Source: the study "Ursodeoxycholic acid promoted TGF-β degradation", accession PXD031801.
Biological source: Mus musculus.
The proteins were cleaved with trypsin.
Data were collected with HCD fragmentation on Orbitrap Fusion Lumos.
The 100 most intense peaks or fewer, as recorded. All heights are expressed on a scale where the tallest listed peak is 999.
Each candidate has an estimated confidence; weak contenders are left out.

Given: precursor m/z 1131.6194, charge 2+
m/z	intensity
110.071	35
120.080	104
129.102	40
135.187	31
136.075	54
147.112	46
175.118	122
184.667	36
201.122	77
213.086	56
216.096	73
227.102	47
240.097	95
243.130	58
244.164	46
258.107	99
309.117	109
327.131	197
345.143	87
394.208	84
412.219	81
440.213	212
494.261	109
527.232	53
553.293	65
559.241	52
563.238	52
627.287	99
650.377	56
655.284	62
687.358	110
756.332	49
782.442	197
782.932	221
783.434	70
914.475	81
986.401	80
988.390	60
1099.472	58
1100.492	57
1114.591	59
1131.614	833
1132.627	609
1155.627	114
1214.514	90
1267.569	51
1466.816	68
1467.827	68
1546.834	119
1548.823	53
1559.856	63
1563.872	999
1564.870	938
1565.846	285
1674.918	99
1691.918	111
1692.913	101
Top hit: EQSLLQPPTLQLLNGMGPLGR, probable, 90%
Chemical formula: C99H168N28O30S | Bond coverage: 9 of 20 | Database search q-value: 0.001 | Protein: Serine/threonine-protein kinase SIK3 (Sik3, Q6P4S6) | Position in protein: 528-548 | Taxon: Mus musculus | Observed mass: 2261.224 Da | Order not fixed by the main ion series: E1-Q2, P8-L10, Q11-L12, L13-N14, G15-G20
Peak labels:
mz,ion
175.118,y(1)
201.122,internal SL
216.096,internal QS
240.097,b(2)-H2O
258.107,b(2)
327.131,b(3)-H2O
345.143,b(3)
440.213,b(4)-H2O
553.293,b(5)-H2O
687.358,y(7)
782.442,y(15)++
914.475,y(9)
1131.614,precursor++
1155.627,y(11)
1466.816,y(14)
1467.827,y(14) iso1
1546.834,y(15)-NH3
1563.872,y(15)
1564.870,y(15) iso1
1674.918,y(16)-NH3
1691.918,y(16)
1692.913,y(16) iso1